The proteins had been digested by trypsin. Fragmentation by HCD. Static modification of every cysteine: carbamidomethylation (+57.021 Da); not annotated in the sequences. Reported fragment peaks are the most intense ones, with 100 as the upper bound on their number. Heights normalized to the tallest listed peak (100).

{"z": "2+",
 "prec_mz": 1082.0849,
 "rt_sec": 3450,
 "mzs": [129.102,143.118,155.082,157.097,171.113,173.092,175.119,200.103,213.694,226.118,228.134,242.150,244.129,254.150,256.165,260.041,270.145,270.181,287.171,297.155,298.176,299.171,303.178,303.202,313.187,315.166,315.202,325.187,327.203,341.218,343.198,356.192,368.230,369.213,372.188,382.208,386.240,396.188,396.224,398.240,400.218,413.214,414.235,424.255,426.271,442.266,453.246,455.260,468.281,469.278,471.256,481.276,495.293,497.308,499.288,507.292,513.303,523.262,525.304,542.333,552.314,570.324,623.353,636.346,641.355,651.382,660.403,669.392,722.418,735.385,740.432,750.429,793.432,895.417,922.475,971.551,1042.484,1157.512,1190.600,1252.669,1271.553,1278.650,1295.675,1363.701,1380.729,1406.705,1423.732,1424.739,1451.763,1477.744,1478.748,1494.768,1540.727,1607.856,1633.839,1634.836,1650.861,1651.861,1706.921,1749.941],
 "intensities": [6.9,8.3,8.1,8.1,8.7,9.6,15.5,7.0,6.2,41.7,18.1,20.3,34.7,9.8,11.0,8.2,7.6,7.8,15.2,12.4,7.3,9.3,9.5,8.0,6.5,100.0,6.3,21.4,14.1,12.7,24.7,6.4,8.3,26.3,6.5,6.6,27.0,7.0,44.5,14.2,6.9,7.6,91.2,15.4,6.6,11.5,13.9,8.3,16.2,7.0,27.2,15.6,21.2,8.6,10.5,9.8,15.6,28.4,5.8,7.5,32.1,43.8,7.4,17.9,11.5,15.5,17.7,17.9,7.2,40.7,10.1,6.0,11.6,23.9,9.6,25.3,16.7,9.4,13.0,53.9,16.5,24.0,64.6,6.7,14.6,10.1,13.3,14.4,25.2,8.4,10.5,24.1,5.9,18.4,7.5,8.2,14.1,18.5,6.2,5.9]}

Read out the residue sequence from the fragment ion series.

The precursor sits at m/z 1082.0849 with charge 2+, so the neutral mass is 2162.155 Da.

y ladder, read from the C-terminal end, beginning with water plus a proton (19.018):
y1 175.119: +156.101 = R
y2 303.178: +128.059 = Q
y4 523.262: +220.084 = perhaps G + Y (order unknown)
y5 636.346: +113.084 = L/I
y6 793.432: +157.086 = R(+0.98)
y7 922.475: +129.043 = E
y ion 1295.675: +373.200 = residues left unassigned
y ion 1423.732: +128.057 = Q
y ion 1494.768: +71.036 = A
y ion 1650.861: +156.093 = perhaps R, or G + V (order unknown)
y ion 1749.941: +99.080 = V
What remains between the final y ion and the whole peptide (MH+)? 413.22 = residues left unassigned

b ladder as read from the N-terminus, with a proton (1.007) as the base:
b2 173.092: +172.085 = perhaps A + T (order unknown)
b3 244.129: +71.037 = A
b4 315.166: +71.037 = A
b5 414.235: +99.069 = V
b6 513.303: +99.068 = V
b7 570.324: +57.021 = G
b8 669.392: +99.068 = V
b9 740.432: +71.040 = A

So far the sequence reads (172.085 Da)AAVVGVAQ(373.200 Da)ER[Deamidated]L(220.084 Da)QR, with masses in place of the unread parts. Mass does not tell L from I, so L stands for either.

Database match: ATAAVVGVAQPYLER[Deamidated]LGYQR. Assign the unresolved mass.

172.085 Da is AT, whose residues add up to 172.085.
373.200 Da is PYL, whose residues add up to 373.200.
220.084 Da is GY, whose residues add up to 220.085.
Its calculated mass is 2162.148 Da, and the precursor gives 2162.155.

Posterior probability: 0.90
Identified fragments: [(315.166, "b4"), (414.235, "b5"), (1295.675, "y10"), (396.224, "b5-H2O"), (570.324, "b7"), (226.118, "b3-H2O"), (244.129, "b3"), (552.314, "b7-H2O"), (523.262, "y4"), (386.240, "a5"), (343.198, "int(TAAV)"), (1494.768, "y12"), (1278.650, "y10-NH3"), (495.293, "b6-H2O"), (242.150, "int(AAV)"), (1651.861, "y14 isotope"), (228.134, "int(GVA)"), (669.392, "b8"), (636.346, "y5"), (513.303, "b6"), (651.382, "b8-H2O"), (175.119, "y1"), (287.171, "a4"), (1424.739, "y11 isotope"), (327.203, "int(AVVG)"), (1650.861, "y14"), (1423.732, "y11"), (341.218, "int(AAVV)"), (297.155, "b4-H2O"), (793.432, "y6"), (256.165, "int(VVG)"), (1478.748, "y12-NH3 isotope"), (1406.705, "y11-NH3"), (740.432, "b9"), (922.475, "y7"), (173.092, "b2"), (303.178, "y2"), (299.171, "int(VAQ)"), (171.113, "int(AV)"), (1477.744, "y12-NH3"), (143.118, "int(AV-CO)"), (1634.836, "y14-NH3 isotope"), (157.097, "int(VG)"), (155.082, "b2-H2O"), (270.181, "int(AVV)"), (542.333, "a7"), (1633.839, "y14-NH3"), (722.418, "b9-H2O"), (200.103, "int(AQ)"), (129.102, "int(VG-CO)"), (400.218, "int(LER[Deamidated])"), (382.208, "int(LER[Deamidated]-H2O)"), (356.192, "int(GVAQ)"), (1749.941, "y15")]